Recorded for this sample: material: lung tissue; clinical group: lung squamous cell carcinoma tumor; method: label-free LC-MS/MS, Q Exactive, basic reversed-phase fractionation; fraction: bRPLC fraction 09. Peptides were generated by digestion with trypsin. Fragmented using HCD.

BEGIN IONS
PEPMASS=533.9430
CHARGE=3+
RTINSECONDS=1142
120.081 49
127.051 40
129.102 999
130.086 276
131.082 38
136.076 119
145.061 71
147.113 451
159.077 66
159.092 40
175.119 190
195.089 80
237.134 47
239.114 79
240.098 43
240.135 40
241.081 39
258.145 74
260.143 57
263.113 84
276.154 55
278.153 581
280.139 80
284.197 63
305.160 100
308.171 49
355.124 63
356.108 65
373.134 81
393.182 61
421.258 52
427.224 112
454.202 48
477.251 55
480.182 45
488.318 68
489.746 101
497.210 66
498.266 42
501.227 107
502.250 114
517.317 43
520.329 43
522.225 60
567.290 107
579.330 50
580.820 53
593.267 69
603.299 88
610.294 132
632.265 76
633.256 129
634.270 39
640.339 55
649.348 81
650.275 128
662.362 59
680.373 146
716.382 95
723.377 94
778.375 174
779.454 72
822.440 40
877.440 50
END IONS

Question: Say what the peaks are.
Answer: 129.102: y1-18 | 130.086: y1-17 | 145.061: b1 | 147.113: y1 | 260.143: y2-18 | 278.153: y2 | 284.197: internal GLL | 308.171: internal HGL | 355.124: internal QED-18 | 373.134: internal QED | 393.182: y3 | 421.258: internal HGLL | 497.210: b5 | 501.227: internal KQED | 522.225: y4 | 580.820: y10^2+ | 610.294: b6 | 632.265: y5-18 | 633.256: y5-17 | 640.339: y11-18^2+ | 649.348: y11^2+ | 650.275: y5 | 723.377: b7 | 778.375: y6 | 822.440: b8 | 877.440: y7

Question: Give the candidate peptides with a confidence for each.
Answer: {"(+43.01)-TGTHGLLVKQEDMK": 0.99}

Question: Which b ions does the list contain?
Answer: b1, b5, b6, b7 and b8.

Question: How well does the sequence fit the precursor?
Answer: The m/z should be 533.9435 in theory, so the error is -0.9 ppm.

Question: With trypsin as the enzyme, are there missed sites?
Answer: 1, after K9.